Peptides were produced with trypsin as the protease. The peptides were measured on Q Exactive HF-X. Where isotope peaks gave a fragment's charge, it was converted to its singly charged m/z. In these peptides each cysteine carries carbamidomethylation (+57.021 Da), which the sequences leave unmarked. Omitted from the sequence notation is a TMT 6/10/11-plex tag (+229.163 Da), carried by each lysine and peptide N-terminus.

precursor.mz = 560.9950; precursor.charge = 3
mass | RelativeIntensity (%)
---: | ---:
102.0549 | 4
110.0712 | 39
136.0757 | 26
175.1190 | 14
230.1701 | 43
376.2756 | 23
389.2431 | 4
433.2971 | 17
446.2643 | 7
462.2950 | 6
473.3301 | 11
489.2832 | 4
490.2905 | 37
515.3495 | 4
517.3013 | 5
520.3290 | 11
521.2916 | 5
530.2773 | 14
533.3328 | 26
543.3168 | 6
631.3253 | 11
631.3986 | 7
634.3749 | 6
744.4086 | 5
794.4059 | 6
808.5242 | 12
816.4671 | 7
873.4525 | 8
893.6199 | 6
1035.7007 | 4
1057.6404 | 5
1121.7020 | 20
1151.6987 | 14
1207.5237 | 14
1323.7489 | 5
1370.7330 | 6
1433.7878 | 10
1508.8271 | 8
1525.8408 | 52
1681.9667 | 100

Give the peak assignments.
175.12 y1, 808.52 y4, 1151.70 y7, 1323.75 y9, 530.28 b3, 631.33 b4, 744.41 b5, 873.45 b6, 515.35 y2-NH3, 102.05 Imm-E, 136.08 Imm-Y, 230.17 tag ion

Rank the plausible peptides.
QGDTIEYLKR (confidence 99%)

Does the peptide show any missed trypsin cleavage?
1 left uncut: after K9.

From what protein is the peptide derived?
Transmembrane protein 192 (TMEM192, Q8IY95), residues 238 to 247.

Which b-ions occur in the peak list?
b3, b4, b5 and b6.

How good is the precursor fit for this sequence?
Computed m/z 560.9943, giving +1.2 ppm error.